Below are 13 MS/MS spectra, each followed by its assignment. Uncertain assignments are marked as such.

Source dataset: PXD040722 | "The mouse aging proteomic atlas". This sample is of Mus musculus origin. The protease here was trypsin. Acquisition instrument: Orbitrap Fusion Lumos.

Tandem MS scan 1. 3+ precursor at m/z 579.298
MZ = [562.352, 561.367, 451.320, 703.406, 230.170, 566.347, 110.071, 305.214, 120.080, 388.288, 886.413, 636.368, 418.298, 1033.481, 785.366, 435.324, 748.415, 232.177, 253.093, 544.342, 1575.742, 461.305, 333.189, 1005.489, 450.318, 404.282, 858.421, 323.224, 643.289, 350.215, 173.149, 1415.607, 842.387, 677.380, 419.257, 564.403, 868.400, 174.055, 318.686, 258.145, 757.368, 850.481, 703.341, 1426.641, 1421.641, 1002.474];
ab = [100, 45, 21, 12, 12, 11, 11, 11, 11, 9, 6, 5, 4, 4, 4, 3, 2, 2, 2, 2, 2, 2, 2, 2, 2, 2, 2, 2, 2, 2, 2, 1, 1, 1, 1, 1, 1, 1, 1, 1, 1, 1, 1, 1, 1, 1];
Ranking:
#1 [+304.2071]-LW[+31.9898]C[+45.9877]TFHDK[+304.2071] - 40%
Fragment assignments:
y1 451.320
y2 566.347
y3 703.406
y4 850.481
b1 418.298
b2 636.368
b3 785.366
b4 886.413
b5 1033.481
b7^2+ 643.289
b4-H2O 868.400
a3 757.368
a4 858.421
a5 1005.489
immonium H 110.071
immonium F 120.080
whole tag 305.214

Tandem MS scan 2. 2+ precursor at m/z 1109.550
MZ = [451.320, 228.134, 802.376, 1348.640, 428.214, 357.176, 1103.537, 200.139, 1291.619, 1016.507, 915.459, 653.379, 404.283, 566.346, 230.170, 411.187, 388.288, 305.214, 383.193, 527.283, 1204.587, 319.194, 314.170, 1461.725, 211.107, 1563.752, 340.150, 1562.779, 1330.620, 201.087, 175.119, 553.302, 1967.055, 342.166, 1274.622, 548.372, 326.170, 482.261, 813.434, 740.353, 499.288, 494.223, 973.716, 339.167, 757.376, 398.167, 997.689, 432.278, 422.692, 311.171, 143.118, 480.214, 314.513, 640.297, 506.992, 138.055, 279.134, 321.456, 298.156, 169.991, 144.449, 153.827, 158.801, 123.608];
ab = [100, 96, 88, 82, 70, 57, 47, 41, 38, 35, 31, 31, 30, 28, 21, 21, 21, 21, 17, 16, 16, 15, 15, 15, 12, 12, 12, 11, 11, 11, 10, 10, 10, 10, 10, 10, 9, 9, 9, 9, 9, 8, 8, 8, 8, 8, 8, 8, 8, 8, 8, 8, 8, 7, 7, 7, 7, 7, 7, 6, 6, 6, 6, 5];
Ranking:
#1 NLEAVETLGSTSTIC[+45.9877]SDK[+304.2071] - 90%
Fragment assignments:
y1 451.320
y2 566.346
y3 653.379
y4 802.376
y5 915.459
y6 1016.507
y7 1103.537
y8 1204.587
y9 1291.619
y10 1348.640
y11 1461.725
y12 1562.779
b2 228.134
b3 357.176
b4 428.214
b5 527.283
b7 757.376
y10-H2O 1330.620
b2-NH3 211.107
b3-H2O 339.167
b3-NH3 340.150
b4-NH3 411.187
b7-NH3 740.353
a2 200.139
a5 499.288
int. EA 201.087
int. LEA 314.170
whole tag 305.214

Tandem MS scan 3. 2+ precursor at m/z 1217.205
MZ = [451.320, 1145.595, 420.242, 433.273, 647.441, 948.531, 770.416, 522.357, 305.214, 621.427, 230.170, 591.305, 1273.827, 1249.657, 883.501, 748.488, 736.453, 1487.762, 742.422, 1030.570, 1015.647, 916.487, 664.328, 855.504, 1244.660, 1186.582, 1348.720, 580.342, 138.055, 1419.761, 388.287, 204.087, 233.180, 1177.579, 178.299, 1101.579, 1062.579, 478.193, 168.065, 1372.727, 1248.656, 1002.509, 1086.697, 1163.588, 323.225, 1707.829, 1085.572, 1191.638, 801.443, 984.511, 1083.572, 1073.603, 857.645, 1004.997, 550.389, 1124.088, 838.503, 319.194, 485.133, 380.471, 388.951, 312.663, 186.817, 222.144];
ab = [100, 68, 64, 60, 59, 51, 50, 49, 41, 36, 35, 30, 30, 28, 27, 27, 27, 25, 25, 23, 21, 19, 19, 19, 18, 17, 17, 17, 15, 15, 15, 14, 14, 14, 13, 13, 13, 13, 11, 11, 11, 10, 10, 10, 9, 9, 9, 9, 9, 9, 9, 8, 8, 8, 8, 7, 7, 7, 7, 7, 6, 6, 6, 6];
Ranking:
#1 (tmtpro)-N(deam)GNPLNSVFVAPAVTPVK(tmtpro) - 98%
Mods: a TMTpro tag on the N-terminus, deamidation on N1 and a TMTpro tag on K18; Monoisotopic mass: 2432.3924 Da; Share of listed intensity explained: 30%; Protein: Cyclic GMP-AMP phosphodiesterase SMPDL3A (Smpdl3a, P70158)
Fragment assignments:
y1 451.320
y2 550.389
y3 647.441
y4 748.488
y7 1015.647
b1 420.242
b3 591.305
b5 801.443
b7 1002.509
b8 1101.579
b9 1248.656
b7-H2O 984.511
b8-H2O 1083.572
whole tag 305.214

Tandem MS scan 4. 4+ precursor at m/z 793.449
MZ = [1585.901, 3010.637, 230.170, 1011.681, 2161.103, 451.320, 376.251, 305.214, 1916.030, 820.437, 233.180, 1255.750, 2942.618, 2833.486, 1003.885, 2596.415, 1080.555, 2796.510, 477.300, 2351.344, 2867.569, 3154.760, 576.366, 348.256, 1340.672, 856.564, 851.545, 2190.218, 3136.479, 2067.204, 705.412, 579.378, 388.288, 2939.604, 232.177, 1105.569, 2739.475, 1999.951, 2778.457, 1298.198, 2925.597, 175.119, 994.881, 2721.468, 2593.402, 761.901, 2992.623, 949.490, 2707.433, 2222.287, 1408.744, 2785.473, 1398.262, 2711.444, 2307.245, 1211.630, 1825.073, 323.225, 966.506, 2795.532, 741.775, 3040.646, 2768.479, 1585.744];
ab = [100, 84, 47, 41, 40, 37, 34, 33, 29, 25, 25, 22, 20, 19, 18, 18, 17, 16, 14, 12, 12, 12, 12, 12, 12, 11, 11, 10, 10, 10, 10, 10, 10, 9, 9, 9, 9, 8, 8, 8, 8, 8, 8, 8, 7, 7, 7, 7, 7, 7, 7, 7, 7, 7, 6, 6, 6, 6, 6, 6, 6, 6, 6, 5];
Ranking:
#1 (tmtpro)-ATVEDEK(tmtpro)LQGK(tmtpro)INDEDK(tmtpro) and a sodium ion in place of a proton (+21.982 Da), position not fixed by the fragments - 40%
Fragment assignments:
y1 451.320
y11 2222.287
y12 2351.344
y14^2+ 1298.198
y16 2795.532
y16^2+ 1398.262
b1 376.251
b2 477.300
b3 576.366
b4 705.412
b5 820.437
b6 949.490
y16-NH3 2778.457
a1 348.256
whole tag 305.214

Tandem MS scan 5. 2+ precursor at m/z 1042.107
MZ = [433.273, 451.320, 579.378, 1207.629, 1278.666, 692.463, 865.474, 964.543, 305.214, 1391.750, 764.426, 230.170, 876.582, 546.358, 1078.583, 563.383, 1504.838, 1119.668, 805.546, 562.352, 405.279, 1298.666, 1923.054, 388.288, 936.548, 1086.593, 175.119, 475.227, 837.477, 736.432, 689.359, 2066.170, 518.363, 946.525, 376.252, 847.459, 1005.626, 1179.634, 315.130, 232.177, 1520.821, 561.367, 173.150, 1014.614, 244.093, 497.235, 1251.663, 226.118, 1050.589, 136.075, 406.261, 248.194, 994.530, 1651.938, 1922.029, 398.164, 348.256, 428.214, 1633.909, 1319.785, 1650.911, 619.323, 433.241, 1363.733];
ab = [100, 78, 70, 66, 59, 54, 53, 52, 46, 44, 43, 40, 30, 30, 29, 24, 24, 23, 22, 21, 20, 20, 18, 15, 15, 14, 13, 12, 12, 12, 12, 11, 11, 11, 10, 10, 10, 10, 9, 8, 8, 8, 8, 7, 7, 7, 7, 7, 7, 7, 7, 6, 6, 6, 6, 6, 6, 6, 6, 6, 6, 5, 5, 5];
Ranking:
#1 (tmtpro)-QIW(diox)TVNEALIQK(tmtpro) - 90%
Mods: a TMTpro tag on the N-terminus, dioxidation on W3 and a TMTpro tag on K12; Monoisotopic mass: 2082.1970 Da; Share of listed intensity explained: 77%; Protein: Probable E3 ubiquitin-protein ligase HERC4 (Herc4, Q6PAV2)
Fragment assignments:
y1 451.320
y2 579.378
y3 692.463
y4 805.546
y5 876.582
y6 1005.626
y7 1119.668
y9 1319.785
b1 433.273
b2 546.358
b3 764.426
b4 865.474
b5 964.543
b6 1078.583
b7 1207.629
b8 1278.666
b9 1391.750
b10 1504.838
y2-H2O 561.367
y2-NH3 562.352
y10-NH3 1520.821
y11-NH3 1633.909
b4-H2O 847.459
b5-H2O 946.525
a1 405.279
a2 518.363
a3 736.432
a4 837.477
a5 936.548
a6 1050.589
a7 1179.634
int. NE 244.093
int. NEA 315.130
int. NEAL 428.214
whole tag 305.214

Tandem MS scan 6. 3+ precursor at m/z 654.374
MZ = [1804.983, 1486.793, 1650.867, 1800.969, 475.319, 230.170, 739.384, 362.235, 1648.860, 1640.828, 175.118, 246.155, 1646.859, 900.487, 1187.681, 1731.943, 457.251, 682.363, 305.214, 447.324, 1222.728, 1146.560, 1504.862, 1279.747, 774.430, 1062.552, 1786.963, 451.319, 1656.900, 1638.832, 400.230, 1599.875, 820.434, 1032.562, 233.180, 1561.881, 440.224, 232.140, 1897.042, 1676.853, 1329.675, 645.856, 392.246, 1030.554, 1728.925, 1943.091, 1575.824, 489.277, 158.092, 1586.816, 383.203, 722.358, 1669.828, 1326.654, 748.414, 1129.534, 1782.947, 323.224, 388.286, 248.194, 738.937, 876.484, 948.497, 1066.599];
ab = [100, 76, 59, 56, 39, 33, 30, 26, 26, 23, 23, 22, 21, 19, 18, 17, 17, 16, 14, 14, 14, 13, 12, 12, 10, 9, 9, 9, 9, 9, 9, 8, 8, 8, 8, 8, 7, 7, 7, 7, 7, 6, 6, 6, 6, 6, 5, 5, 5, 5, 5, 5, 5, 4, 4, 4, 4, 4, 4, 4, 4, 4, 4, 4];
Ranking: no peptide assigned

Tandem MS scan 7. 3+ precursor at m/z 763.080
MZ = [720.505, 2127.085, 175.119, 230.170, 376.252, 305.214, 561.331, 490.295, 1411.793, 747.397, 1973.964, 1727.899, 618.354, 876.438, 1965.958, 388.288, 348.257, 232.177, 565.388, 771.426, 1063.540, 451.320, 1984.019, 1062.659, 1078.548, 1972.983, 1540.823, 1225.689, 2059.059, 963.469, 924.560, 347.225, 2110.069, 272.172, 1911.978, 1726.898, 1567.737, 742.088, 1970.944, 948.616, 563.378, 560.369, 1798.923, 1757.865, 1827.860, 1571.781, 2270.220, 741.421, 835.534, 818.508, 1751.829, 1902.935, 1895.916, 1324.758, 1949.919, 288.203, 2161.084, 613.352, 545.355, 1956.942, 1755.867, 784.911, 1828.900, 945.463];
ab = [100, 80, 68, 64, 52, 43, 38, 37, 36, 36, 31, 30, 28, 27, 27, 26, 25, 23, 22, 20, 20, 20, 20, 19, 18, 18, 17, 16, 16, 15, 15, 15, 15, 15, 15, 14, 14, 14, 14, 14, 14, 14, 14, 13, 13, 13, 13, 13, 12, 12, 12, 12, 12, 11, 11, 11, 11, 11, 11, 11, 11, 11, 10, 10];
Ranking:
#1 (tmtpro)-ANAGEESVM(diox)NLDK(tmtpro)LR - 90%
Mods: a TMTpro tag on the N-terminus, dioxidation on M9 and a TMTpro tag on K13; Monoisotopic mass: 2286.2135 Da; Share of listed intensity explained: 48%; Protein: Succinate dehydrogenase [ubiquinone] flavoprotein subunit, mitochondrial (Sdha, Q8K2B3)
Fragment assignments:
y1 175.119
y2 288.203
y3 720.505
y4 835.534
y5 948.616
y6 1062.659
y7 1225.689
y7^2+ 613.352
y8 1324.758
y9 1411.793
y10 1540.823
y12 1726.898
y14 1911.978
b1 376.252
b2 490.295
b3 561.331
b4 618.354
b5 747.397
b6 876.438
b7 963.469
b12 1567.737
y4-NH3 818.508
b7-H2O 945.463
a1 348.257
whole tag 305.214

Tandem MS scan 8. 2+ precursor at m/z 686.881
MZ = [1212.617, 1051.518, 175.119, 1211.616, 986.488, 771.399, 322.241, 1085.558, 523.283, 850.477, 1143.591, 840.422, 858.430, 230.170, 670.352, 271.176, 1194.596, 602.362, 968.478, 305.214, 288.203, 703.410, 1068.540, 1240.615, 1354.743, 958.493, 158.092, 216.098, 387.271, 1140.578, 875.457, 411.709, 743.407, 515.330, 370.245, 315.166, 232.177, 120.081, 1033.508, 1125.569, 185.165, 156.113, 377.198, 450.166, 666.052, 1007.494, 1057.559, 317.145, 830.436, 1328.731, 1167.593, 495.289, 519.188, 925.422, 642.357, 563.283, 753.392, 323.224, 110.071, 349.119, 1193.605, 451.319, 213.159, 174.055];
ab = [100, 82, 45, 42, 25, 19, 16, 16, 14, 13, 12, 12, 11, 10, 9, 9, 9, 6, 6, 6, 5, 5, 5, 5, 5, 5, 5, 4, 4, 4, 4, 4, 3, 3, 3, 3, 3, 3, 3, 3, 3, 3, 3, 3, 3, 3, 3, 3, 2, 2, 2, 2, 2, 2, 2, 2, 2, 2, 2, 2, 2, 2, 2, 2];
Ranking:
#1 (tmtpro)-W(diox)FTSQVIR - 90%
Mods: a TMTpro tag on the N-terminus and dioxidation on W1; Monoisotopic mass: 1371.7471 Da; Share of listed intensity explained: 42%; Protein: Cytoplasmic dynein 1 heavy chain 1 (Dync1h1, Q9JHU4)
Fragment assignments:
y1 175.119
y2 288.203
y3 387.271
y4 515.330
y5 602.362
y6 703.410
y7 850.477
b1 523.283
b2 670.352
b3 771.399
b4 858.430
b5 986.488
b6 1085.558
y1-NH3 158.092
y2-NH3 271.176
y3-NH3 370.245
b3-H2O 753.392
b4-H2O 840.422
b5-H2O 968.478
b6-NH3 1068.540
a1 495.289
a2 642.357
a3 743.407
a4 830.436
a5 958.493
a6 1057.559
int. SQV 315.166
int. TSQ 317.145
immonium F 120.081
whole tag 305.214

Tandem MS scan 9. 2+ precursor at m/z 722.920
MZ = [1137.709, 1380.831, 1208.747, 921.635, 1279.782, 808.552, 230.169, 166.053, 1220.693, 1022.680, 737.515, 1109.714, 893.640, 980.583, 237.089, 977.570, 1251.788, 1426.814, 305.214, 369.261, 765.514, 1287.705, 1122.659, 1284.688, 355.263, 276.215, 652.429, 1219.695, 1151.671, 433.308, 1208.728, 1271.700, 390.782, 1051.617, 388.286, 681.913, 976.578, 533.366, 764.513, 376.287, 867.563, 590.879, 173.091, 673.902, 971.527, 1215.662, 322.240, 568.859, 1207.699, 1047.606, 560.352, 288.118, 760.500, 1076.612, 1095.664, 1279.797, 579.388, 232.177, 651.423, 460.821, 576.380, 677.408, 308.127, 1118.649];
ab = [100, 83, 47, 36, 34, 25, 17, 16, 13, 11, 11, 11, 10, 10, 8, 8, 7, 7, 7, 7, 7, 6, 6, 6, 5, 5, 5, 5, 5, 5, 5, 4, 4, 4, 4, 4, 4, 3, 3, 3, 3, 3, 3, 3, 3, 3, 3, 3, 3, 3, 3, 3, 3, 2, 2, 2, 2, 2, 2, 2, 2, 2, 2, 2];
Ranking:
#1 (tmtpro)-K(tmtpro)AITDAAM(ox) - 99%
Mods: a TMTpro tag on the N-terminus, a TMTpro tag on K1 and oxidation on M8; Monoisotopic mass: 1443.8252 Da; Share of listed intensity explained: 53%; Peptide ends: one end was not made by the enzyme
Fragment assignments:
y1 166.053
y2 237.089
y3 308.127
b1 737.515
b2 808.552
b3 921.635
b4 1022.680
b5 1137.709
b6 1208.747
b7 1279.782
y2-CH4SO 173.091
b5-H2O^2+ 560.352
a3 893.640
a5 1109.714
a7 1251.788
int. TDA 288.118
whole tag 305.214

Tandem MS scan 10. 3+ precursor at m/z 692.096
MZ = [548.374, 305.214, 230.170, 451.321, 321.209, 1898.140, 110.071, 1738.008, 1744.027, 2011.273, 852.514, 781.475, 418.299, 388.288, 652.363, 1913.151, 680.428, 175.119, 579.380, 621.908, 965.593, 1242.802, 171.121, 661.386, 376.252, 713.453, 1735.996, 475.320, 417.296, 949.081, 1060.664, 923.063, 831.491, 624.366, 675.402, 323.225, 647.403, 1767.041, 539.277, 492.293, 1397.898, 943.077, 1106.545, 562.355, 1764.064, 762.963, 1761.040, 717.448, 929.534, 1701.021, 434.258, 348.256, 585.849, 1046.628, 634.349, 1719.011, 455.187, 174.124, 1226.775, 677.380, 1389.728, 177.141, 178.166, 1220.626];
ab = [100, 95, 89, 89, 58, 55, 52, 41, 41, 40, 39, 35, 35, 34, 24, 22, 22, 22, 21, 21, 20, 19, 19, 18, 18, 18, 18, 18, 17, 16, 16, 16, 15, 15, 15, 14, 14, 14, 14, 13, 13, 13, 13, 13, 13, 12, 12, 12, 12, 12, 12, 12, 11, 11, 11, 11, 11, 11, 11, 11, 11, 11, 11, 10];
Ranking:
#1 (tmtpro)-AVELN(deam)PK(tmtpro)YVK(tmtpro) - 90%
#2 (tmtpro)-AVELNPK(tmtpro)YVK(tmtpro) selected as M+1 - 5%
A deamidated peptide is hard to tell from a heavier isotope of the unmodified one.
Mods: a TMTpro tag on the N-terminus, deamidation on N5, a TMTpro tag on K7 and a TMTpro tag on K10; Monoisotopic mass: 2073.2656 Da; Share of listed intensity explained: 20%
Fragment assignments (top candidate):
y1 451.321
y3 713.453
y5 1242.802
y5^2+ 621.908
b1 376.252
b2 475.320
b4 717.448
b6 929.534
a1 348.256
whole tag 305.214

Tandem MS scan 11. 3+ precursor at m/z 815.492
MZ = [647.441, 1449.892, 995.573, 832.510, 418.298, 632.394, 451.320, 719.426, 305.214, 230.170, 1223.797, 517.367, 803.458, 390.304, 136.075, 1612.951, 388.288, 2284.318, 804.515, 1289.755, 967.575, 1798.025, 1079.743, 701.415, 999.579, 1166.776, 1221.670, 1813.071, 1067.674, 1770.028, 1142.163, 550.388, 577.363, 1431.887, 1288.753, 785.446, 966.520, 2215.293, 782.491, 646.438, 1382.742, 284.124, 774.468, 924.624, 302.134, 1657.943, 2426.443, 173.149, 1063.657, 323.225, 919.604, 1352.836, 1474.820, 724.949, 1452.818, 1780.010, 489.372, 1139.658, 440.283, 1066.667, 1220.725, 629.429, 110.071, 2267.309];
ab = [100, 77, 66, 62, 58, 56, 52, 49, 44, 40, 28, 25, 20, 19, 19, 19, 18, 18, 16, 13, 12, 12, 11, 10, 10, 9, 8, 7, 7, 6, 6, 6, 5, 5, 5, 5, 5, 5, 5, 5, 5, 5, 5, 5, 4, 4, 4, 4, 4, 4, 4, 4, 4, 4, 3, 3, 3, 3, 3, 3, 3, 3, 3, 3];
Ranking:
#1 (tmtpro)-LVN(deam)SLYPEGSK(tmtpro)PVK(tmtpro) - 99%
Mods: a TMTpro tag on the N-terminus, deamidation on N3, a TMTpro tag on K11 and a TMTpro tag on K14; Monoisotopic mass: 2443.4508 Da; Share of listed intensity explained: 80%; Protein: Transgelin (Tagln, P37804)
Fragment assignments:
y1 451.320
y2 550.388
y3 647.441
y4 1079.743
y5 1166.776
y6 1223.797
y7 1352.836
y8 1449.892
y9 1612.951
y11 1813.071
b1 418.298
b2 517.367
b3 632.394
b4 719.426
b5 832.510
b6 995.573
b8 1221.670
b11 1798.025
y3-H2O 629.429
y8-H2O 1431.887
b4-H2O 701.415
b11-H2O 1780.010
a1 390.304
a2 489.372
a5 804.515
a6 967.575
a11 1770.028
int. PEG 284.124
int. VN(deam)S 302.134
int. GSK(tmtpro) 577.363
int. PEGSK(tmtpro) 803.458
immonium Y 136.075
whole tag 305.214

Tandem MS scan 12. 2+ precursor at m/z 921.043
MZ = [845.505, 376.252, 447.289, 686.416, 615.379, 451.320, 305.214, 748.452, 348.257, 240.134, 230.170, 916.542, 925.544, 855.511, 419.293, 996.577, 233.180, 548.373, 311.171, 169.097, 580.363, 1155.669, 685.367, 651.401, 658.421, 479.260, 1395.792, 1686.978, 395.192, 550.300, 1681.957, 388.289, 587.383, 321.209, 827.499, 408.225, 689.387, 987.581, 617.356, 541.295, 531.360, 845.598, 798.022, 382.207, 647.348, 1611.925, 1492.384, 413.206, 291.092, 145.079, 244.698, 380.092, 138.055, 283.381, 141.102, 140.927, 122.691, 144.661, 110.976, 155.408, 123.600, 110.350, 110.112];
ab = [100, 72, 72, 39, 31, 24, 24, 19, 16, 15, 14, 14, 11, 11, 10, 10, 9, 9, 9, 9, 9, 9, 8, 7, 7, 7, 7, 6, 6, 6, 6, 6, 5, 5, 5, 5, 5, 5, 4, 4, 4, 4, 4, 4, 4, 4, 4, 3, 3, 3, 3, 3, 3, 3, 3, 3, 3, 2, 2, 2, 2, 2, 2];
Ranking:
#1 (tmtpro)-AAPAAPAAAPPAEK(tmtpro) - 99%
Mods: a TMTpro tag on the N-terminus and a TMTpro tag on K14; Monoisotopic mass: 1840.0704 Da; Share of listed intensity explained: 77%; Protein: Histone H1.2 (H1-2, P15864); Peptide ends: one end was not made by the enzyme
Fragment assignments:
y1 451.320
y2 580.363
y3 651.401
y4 748.452
y5 845.505
y6 916.542
y7 987.581
y9 1155.669
b1 376.252
b2 447.289
b4 615.379
b5 686.416
b8 925.544
b9 996.577
y5-H2O 827.499
y12-NH3^2+ 689.387
a1 348.257
a2 419.293
a4 587.383
a5 658.421
int. AP-CO 141.102
int. AP 169.097
int. APA 240.134
int. APAA 311.171
int. PPAE 395.192
int. PAAPA 408.225
int. PAAPAA 479.260
whole tag 305.214

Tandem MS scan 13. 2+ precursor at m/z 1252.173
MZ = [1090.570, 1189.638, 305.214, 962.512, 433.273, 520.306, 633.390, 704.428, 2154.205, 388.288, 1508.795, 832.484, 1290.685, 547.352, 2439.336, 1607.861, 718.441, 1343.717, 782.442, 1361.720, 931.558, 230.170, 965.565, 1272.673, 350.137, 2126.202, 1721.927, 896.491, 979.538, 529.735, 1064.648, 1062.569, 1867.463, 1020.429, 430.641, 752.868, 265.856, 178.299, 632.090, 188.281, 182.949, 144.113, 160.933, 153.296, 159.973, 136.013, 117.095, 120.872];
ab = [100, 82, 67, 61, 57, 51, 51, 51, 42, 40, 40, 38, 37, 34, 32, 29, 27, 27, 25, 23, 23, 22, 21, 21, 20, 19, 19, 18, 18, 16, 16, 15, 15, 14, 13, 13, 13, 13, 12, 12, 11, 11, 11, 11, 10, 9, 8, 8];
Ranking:
#1 (tmtpro)-QSLAEEQVTAFVNK(tmtpro)P(ox)SM - 70%
#2 (tmtpro)-QSLAEEQVTAFVNK(tmtpro)PSM(ox) - 30%
The fragments leave the site open.
Protein: Junctophilin-1 (Jph1, Q9ET80)
Fragment assignments (top candidate):
y3 350.137
y4 782.442
y5 896.491
b1 433.273
b2 520.306
b3 633.390
b4 704.428
b6 962.512
b7 1090.570
b8 1189.638
b9 1290.685
b10 1361.720
b11 1508.795
b12 1607.861
b14 2154.205
b9-H2O 1272.673
b10-H2O 1343.717
a7 1062.569
a14 2126.202
int. NK(tmtpro) 547.352
whole tag 305.214